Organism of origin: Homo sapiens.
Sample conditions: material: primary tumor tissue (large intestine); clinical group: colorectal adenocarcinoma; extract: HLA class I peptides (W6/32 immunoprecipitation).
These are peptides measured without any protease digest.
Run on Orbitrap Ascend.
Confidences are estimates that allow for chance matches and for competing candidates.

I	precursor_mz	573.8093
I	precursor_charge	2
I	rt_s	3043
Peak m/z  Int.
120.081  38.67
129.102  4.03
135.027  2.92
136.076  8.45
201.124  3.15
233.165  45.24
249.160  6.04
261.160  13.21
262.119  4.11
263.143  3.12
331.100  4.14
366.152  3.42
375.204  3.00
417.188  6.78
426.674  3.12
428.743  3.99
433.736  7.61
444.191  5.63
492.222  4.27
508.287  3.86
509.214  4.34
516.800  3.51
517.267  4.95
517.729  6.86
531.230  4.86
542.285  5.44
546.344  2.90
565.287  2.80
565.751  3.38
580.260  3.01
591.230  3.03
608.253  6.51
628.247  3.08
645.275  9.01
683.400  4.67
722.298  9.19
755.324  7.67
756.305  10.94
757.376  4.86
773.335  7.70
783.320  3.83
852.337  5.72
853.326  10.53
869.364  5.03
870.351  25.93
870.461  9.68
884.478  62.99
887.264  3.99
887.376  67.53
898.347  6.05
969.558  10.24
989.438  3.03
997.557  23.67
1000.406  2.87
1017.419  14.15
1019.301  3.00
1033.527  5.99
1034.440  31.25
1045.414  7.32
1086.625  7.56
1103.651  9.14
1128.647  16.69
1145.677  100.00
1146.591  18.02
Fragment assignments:
m/z 263.143: y2
m/z 757.376: y6
m/z 870.461: y7
m/z 1033.527: y8
m/z 517.267: y8^2+
m/z 546.344: b4
m/z 683.400: b5
m/z 884.478: b7
m/z 997.557: b8
m/z 433.736: b7-H2O^2+
m/z 249.160: a2
m/z 136.076: immonium Y
First choice: IYIRHSNLM - firm, 99%
Modifications: none | Formula: C51H83N15O13S | Calculated mass: 1145.6015 Da | Precursor error: +2.2 ppm | Protein match: Protein 4.1 (EPB41, P11171) | Location: 659-667 | Protein's organism: Homo sapiens | Order not fixed by the main ion series: S6-N7
Likely interfering peptide: IFNQNNHNF [z=2] - b2 261.160, b3 375.204, y3 417.188, y4 531.230, y5 645.275, y6 773.335, y7 887.376, y8 1034.440